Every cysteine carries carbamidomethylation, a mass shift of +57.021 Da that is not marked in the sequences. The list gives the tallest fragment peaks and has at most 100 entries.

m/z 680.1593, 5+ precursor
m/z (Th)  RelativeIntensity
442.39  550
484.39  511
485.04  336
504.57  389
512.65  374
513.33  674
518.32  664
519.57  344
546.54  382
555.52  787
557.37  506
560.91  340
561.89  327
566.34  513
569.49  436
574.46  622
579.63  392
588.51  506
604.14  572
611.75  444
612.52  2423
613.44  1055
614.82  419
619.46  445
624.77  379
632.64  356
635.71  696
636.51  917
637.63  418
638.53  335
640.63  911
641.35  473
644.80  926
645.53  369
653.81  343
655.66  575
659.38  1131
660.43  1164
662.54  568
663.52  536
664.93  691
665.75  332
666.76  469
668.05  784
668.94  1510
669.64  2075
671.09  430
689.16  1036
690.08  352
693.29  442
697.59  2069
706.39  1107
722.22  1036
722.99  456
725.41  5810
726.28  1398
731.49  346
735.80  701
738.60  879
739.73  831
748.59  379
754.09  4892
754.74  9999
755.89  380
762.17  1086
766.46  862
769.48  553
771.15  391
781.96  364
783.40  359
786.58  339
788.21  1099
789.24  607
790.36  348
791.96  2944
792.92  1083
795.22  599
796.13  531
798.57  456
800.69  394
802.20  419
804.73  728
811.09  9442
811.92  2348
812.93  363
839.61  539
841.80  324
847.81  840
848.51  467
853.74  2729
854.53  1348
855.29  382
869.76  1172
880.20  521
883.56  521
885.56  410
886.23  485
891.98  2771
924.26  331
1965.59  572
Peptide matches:
#1 AKELAVLNQGLSGALTNKPDTKPTVDFDYYK [0.98]
Formula: C153H242N38O49
Share of listed intensity explained: 37%
Neutral mass: 3395.760 Da
Peaks accounted for: 689.16 (y11++), 644.80 (y16+++), 706.39 (y18+++), 754.09 (y20+++), 791.96 (y21+++), 811.09 (y22+++), 853.74 (y23+++), 442.39 (b4), 513.33 (b5), 612.52 (b6), 725.41 (b7), 839.61 (b8), 697.59 (a7), 613.44 (b6 isotope), 726.28 (b7 isotope)

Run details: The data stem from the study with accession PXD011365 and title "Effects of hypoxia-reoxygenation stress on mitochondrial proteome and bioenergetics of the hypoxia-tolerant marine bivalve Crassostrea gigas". This sample is of Magallana gigas origin. Gill mitochondria isolated; total proteins separated by 1D PAGE and in-gel trypsin digested (LTQ Orbitrap Classic), or phosphoproteins enriched with Pro-Q Diamond, short 1D PAGE cleanup, in-gel digestion, StageTips; C18 nanoLC, data-dependent CID MS/MS on LTQ Orbitrap Velos. Experimental condition: material: gill mitochondria; extract: phosphoprotein-enriched mitochondrial proteins. Digestion of the proteins employed trypsin. Fragment m/z values are accurate only to about 0.5.